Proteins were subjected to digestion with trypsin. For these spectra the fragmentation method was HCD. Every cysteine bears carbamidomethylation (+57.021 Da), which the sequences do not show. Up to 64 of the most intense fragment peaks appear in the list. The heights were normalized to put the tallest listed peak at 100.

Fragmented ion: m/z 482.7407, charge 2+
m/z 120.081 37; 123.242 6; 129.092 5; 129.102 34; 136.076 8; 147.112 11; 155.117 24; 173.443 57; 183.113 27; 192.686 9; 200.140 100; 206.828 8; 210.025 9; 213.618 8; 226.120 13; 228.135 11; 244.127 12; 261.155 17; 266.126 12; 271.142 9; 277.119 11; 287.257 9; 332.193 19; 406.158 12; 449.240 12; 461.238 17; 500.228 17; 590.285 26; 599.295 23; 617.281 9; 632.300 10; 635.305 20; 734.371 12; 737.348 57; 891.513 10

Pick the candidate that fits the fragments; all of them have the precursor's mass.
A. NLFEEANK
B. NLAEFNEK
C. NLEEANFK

Select A (NLFEEANK).

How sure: 0.99
Assigned peaks: 120.081 imm(F), 129.102 y1-H2O, 147.112 y1, 200.140 a2, 228.135 b2, 244.127 y2-NH3, 261.155 y2, 277.119 internal-FE, 332.193 y3, 461.238 y4, 590.285 y5, 737.348 y6